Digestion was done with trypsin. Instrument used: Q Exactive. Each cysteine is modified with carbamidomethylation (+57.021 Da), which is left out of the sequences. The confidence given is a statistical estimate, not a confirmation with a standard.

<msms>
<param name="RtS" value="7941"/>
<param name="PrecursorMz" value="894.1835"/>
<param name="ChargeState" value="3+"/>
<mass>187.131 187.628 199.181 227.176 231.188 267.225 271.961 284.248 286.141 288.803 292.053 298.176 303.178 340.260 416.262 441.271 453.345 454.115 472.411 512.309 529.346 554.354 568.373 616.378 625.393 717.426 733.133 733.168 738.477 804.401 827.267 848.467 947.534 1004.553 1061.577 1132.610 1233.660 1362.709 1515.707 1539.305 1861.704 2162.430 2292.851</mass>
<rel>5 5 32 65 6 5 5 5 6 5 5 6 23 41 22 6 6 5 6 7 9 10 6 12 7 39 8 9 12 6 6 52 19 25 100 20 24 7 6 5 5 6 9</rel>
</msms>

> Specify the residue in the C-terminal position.
R = arginine.

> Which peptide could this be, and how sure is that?
LLLLDVAPLSLGIETAGGVMTSLIQR - confident

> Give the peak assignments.
y2 303.178; y3 416.262; y4 529.346; y5 616.378; y6 717.426; y7 848.467; y8 947.534; y9 1004.553; y10 1061.577; y11 1132.610; y12 1233.660; y13 1362.709; b2 227.176; b3 340.260; b4 453.345; b5 568.373; b7 738.477; a2 199.181; int. DVA 286.141; int. PLS 298.176; int. LLDV 441.271

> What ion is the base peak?
At m/z 1061.577: y10, corresponding to the last 10 residues (GGVMTSLIQR), charge 1+.

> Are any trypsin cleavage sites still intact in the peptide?
Missed cleavages: none.

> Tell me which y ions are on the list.
y2, y3, y4, y5, y6, y7, y8, y9, y10, y11, y12 and y13.

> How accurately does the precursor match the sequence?
The calculated m/z comes out at 894.1821, for an error of +1.6 ppm.